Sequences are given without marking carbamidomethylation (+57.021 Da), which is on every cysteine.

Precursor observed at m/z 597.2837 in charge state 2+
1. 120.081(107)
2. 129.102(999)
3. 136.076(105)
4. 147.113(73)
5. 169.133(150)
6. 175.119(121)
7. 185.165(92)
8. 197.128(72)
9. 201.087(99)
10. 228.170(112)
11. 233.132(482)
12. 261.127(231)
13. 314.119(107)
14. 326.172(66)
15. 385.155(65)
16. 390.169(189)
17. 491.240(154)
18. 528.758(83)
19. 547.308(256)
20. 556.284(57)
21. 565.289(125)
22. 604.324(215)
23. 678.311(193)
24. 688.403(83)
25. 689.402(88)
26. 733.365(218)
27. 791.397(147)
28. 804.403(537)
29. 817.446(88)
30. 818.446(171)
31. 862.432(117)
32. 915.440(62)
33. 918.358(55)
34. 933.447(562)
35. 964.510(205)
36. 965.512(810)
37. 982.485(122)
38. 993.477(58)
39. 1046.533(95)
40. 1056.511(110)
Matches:
- EAMALMAEAEK [good]
Modified residues: none | Formula: C49H84N12O18S2 | Share of listed intensity explained: 24% | Observed mass: 1192.553 Da
Annotation: 129.102 is y1-H2O, 678.311 is y6, 791.397 is y7, 862.432 is y8, 314.119 is b3-H2O, 201.087 is b2, 147.113 is y1, 385.155 is b4-H2O, 993.477 is y9

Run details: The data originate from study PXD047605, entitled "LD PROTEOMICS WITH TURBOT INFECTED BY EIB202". The sample was sourced from Scophthalmus maximus. Sample conditions: material: liver lipid droplets; time: 48 hours post-injection; treatment: PBS injection (control). The digestion used trypsin. MS/MS on Q Exactive HF, fragmentation by HCD.